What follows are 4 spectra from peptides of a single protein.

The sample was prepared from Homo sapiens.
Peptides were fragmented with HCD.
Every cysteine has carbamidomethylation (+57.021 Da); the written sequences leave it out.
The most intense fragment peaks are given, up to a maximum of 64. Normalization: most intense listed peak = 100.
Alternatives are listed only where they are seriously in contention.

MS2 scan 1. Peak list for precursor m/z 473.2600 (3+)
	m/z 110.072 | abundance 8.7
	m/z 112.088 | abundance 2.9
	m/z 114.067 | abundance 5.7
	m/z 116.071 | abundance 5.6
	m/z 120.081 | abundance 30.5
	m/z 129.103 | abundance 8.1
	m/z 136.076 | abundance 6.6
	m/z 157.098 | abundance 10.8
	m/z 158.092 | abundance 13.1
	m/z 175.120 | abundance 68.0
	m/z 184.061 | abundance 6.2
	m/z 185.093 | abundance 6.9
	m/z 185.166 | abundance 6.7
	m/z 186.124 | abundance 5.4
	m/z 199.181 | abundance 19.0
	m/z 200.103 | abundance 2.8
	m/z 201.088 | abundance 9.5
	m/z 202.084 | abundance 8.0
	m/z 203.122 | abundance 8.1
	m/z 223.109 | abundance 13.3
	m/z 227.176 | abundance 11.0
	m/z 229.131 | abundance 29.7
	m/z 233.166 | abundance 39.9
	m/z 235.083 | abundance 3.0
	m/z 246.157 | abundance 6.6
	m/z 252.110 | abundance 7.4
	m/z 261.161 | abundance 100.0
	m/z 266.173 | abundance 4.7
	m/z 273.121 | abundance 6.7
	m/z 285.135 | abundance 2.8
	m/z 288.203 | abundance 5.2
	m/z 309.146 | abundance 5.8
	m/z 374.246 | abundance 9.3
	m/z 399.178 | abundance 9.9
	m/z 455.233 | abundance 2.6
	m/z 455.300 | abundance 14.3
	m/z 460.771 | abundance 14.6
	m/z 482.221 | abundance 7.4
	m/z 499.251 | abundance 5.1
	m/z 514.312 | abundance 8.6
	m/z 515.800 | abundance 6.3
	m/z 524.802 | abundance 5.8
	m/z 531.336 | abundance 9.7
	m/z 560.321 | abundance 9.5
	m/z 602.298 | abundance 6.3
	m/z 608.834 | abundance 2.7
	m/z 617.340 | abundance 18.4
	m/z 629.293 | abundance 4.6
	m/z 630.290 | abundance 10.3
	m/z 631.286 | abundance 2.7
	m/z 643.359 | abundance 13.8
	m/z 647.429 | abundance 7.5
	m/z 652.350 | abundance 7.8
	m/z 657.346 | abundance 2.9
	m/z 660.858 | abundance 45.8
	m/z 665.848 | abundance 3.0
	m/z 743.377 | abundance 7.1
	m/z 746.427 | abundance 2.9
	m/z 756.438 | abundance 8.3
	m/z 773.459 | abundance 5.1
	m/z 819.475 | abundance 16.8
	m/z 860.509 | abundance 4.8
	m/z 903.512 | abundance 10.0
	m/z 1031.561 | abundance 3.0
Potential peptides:
- PSNAQFLESIRR, confident
Fragment assignments:
112.088: Imm-R-NH3
120.081: Imm-F
157.098: a2
158.092: y1-NH3
175.120: y1
185.093: b2
200.103: internal-AQ
202.084: internal-SN
233.166: internal-FL-CO
261.161: internal-FL
266.173: y4²⁺
273.121: internal-SNA
460.771: y7²⁺
514.312: y4-NH3
515.800: y8-H2O²⁺
524.802: y8²⁺
531.336: y4
560.321: y9²⁺
617.340: y10²⁺
643.359: y5-NH3
652.350: y11-NH3²⁺
660.858: y11²⁺
756.438: y6-NH3
773.459: y6
903.512: y7-NH3
1031.561: y8-NH3

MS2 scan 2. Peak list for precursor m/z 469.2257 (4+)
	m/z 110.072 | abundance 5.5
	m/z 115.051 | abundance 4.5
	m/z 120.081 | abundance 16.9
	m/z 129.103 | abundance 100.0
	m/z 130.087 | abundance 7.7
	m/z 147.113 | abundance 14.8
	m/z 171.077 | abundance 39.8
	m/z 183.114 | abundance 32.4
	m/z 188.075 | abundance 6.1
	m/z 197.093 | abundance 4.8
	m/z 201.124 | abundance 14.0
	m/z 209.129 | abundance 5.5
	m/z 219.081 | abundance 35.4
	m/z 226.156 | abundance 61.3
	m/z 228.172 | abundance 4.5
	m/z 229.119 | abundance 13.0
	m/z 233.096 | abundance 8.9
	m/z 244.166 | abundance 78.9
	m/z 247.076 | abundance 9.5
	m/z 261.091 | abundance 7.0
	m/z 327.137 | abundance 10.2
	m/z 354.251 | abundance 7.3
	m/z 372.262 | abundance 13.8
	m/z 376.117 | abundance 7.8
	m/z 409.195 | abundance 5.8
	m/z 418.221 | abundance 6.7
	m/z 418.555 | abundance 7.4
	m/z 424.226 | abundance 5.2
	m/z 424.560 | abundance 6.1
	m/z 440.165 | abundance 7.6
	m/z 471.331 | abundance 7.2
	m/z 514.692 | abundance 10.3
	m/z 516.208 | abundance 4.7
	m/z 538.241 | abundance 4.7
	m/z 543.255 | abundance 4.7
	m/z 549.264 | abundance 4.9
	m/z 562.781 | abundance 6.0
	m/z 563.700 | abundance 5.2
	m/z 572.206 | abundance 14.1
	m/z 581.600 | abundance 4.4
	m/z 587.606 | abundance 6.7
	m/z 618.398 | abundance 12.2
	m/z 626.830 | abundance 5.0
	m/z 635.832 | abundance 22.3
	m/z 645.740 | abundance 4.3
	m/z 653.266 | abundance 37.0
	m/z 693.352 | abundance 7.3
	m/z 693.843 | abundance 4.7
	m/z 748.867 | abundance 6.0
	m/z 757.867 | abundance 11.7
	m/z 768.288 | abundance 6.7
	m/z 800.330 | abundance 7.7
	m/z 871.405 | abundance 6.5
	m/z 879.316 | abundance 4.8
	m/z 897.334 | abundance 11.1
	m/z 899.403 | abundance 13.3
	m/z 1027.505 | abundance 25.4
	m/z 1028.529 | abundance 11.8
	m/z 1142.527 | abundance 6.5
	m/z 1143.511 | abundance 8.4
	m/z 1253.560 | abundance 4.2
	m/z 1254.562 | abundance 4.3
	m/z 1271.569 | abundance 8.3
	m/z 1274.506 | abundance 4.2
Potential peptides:
- LDMEDHRDEDFVKPK, confident
Fragment assignments:
110.072: Imm-H
120.081: Imm-F
129.103: y1-H2O
130.087: y1-NH3
147.113: y1
201.124: a2
226.156: y2-H2O
229.119: b2
244.166: y2
354.251: y3-H2O
372.262: y3
376.117: internal-DME
409.195: internal-DHR
424.226: y10³⁺
424.560: y10³⁺ 13C
471.331: y4
516.208: internal-RDED
538.241: internal-EDHR
549.264: y13³⁺
587.606: y14³⁺
618.398: y5
626.830: y10-H2O²⁺
635.832: y10²⁺
693.352: y11²⁺
748.867: y12-H2O²⁺
757.867: y12²⁺

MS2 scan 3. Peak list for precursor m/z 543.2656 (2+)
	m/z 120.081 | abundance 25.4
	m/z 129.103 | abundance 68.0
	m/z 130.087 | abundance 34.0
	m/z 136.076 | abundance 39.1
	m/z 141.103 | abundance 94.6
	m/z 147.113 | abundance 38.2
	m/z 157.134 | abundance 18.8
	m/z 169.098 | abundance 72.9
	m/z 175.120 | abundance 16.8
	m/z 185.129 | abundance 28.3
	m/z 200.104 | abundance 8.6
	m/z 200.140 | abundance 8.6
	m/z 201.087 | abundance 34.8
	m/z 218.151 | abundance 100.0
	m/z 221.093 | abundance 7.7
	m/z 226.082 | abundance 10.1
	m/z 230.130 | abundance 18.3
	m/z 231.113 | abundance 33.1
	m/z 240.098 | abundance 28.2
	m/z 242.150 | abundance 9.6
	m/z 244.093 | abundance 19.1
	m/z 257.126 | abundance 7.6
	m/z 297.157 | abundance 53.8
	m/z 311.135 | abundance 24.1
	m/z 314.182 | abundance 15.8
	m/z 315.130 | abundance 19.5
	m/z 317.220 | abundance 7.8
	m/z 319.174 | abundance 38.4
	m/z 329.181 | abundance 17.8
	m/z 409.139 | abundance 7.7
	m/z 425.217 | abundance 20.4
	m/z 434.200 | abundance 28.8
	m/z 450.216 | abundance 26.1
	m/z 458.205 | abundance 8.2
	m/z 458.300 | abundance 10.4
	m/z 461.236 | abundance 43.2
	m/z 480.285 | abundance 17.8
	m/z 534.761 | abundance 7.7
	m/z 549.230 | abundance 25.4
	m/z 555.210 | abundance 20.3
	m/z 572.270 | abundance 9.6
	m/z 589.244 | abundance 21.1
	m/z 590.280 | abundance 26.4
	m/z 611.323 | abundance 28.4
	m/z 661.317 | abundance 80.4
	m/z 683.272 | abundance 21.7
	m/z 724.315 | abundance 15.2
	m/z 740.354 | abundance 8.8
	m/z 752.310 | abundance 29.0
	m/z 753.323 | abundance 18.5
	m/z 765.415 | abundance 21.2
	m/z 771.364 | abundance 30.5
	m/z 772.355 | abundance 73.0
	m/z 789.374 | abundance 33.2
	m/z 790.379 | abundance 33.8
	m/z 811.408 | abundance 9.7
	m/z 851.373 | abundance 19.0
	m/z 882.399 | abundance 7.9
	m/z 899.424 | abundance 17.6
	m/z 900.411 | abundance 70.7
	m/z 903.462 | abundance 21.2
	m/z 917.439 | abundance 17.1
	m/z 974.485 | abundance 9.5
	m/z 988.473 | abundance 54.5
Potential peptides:
- PAQQAENEAK, confident
Fragment assignments:
129.103: y1-H2O
130.087: y1-NH3
141.103: a2
147.113: y1
169.098: b2
200.104: internal-AQ
200.140: y2-H2O
201.087: internal-AE
218.151: y2
226.082: internal-EN-H2O
244.093: internal-EN
257.126: internal-QQ
297.157: b3
315.130: internal-AEN
329.181: y3-H2O
425.217: b4
450.216: y8-H2O²⁺
461.236: y4
572.270: y5-H2O
590.280: y5
661.317: y6
771.364: y7-H2O
772.355: y7-NH3
789.374: y7
790.379: y7 13C
899.424: y8-H2O
900.411: y8-NH3
917.439: y8
988.473: y9

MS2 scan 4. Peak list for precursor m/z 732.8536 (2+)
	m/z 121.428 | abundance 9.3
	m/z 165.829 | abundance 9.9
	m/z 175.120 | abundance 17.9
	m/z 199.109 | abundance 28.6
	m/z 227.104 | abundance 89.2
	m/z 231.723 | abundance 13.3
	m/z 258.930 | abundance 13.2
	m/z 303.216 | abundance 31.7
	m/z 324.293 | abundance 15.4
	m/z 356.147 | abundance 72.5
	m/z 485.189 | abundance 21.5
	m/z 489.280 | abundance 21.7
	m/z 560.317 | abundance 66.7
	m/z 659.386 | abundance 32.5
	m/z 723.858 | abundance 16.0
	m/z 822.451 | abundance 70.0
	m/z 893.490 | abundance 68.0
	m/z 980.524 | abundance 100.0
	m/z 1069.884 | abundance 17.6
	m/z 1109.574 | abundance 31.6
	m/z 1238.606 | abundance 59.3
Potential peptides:
- PEEESAYVAGEKR, confident
Fragment assignments:
175.120: y1
199.109: a2
227.104: b2
303.216: y2
356.147: b3
485.189: b4
489.280: y4
560.317: y5
659.386: y6
822.451: y7
893.490: y8
980.524: y9
1109.574: y10
1238.606: y11

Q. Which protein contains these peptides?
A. NSFL1 cofactor p47 (NSFL1C, Q9UNZ2).

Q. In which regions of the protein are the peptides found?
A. PEEESAYVAGEKR (161-173), PSNAQFLESIRR (204-215), LDMEDHRDEDFVKPK (233-247), PAQQAENEAK (273-282).

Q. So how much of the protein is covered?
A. In residues: 50 of 370, or 14%.